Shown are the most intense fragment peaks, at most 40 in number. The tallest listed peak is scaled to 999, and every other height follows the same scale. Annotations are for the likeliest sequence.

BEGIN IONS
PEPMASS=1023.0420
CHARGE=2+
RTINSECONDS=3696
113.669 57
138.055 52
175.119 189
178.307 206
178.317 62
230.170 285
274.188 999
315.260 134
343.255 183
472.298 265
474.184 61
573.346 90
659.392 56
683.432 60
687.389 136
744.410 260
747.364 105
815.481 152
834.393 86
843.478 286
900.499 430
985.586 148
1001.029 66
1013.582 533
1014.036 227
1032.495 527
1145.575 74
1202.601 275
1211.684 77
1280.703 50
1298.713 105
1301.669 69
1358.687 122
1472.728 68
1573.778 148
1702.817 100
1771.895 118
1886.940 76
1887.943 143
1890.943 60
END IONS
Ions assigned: 175.119: y1 +R, 274.188: y2 +V, 747.364: y7, 834.393: y8 +S, 1032.495: y10 +PT, 1145.575: y11 +L, 1202.601: y12 +G, 1301.669: y13 +V, 1358.687: y14 +G, 1472.728: y15 +N, 1573.778: y16 +T, 1702.817: y17 +E, 343.255: b1 +(tmt)-L, 472.298: b2 +E, 573.346: b3 +T, 687.389: b4 +N, 744.410: b5 +G, 843.478: b6 +V, 900.499: b7 +G, 1013.582: b8 +L, 1211.684: b10 +PT, 1298.713: b11 +S, 1771.895: b16, 1280.703: b11-H2O, 315.260: a1, 659.392: a4, 815.481: a6, 985.586: a8, 1014.036: precursor-H2O++, 474.184: int(PSSSD), 230.170: tag ion
Ranking:
1. (tmt)-LETNGVGLPTSPSSSDVR (0.99)
Elemental formula: C83[13C]4H146N23[15N]O32 | Precursor error: +2.7 ppm | Backbone bonds with an ion: 12 of 17 | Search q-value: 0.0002 | Observed mass: 2044.069 Da | Order not shown by the fragments: P9-T10, P12-D16

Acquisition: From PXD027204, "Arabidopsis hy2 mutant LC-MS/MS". Organism: Arabidopsis thaliana. Sample conditions: strain: Col-4; material: seedlings; genotype: wild type; medium: half-strength Murashige and Skoog, 1% sucrose, agar; fraction: 5. Proteolysis was carried out with trypsin. For these measurements the instrument was Orbitrap Fusion Lumos and fragmentation was done by HCD.